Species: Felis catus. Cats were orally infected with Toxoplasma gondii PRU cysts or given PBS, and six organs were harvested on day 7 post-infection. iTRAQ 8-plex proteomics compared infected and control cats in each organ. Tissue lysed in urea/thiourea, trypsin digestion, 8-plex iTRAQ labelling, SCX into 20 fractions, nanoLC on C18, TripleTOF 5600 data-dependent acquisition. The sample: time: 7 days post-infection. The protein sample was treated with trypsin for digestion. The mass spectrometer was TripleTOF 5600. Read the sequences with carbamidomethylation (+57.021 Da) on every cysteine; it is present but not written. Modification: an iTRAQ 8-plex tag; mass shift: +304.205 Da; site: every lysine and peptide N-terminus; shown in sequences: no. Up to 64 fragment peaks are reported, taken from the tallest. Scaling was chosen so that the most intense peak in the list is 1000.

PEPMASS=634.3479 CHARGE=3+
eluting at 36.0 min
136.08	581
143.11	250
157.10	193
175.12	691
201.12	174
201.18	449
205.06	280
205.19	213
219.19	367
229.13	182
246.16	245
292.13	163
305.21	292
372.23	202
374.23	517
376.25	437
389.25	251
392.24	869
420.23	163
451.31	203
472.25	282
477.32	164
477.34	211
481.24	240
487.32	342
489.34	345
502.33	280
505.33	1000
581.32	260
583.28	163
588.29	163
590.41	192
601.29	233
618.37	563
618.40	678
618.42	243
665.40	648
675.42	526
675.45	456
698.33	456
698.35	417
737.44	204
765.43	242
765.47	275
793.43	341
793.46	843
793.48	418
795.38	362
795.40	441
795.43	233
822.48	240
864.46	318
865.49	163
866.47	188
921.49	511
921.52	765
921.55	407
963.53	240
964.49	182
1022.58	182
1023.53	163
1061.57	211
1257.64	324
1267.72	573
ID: SIIGM(+15.99)GTGAGAYILTR, high, 99%
Modifications: oxidation on M5 | Species: Felis catus | Precursor neutral mass: 1900.022 Da
Marked peaks: imm(Y) 136.08, y1 175.12, internal GAY 292.13, whole tag 305.21, y3-NH3 372.23, y3 389.25, b1 392.24, a2 477.34, b2-H2O 487.32, y4 502.33, b2 505.33, a3 590.41, b3 618.42, y5 665.40, b4 675.45, y7 793.46, b5 822.48, y9 921.52, y11-H2O 1061.57